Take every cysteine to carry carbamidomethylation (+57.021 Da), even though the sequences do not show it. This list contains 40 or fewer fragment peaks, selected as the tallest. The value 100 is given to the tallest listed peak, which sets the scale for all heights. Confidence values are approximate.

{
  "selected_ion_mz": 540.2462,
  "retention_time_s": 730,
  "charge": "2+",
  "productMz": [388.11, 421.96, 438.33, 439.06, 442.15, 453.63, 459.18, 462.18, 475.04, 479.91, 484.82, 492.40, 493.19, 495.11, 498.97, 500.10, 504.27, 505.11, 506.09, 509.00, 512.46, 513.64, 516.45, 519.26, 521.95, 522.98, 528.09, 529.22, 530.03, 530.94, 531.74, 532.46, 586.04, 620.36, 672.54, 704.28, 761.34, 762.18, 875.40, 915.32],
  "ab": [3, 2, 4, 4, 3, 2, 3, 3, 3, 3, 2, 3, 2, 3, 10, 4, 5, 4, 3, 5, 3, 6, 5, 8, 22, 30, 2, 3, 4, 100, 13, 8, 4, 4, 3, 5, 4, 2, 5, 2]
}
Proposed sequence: GFGGGGGAGGGGGSK
How sure: 0.90
Elemental formula: C43H66N16O17; Mass error: -1.2 ppm; Neutral mass: 1078.478 Da
Explained peaks:
y6 462.18
y7 519.26
y13 875.40
b14-H2O 915.32
precursor-H2O++ 530.94

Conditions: The sample was digested using trypsin. Frag. method: CID. MS2 resolution: low (0.5 m/z tolerance).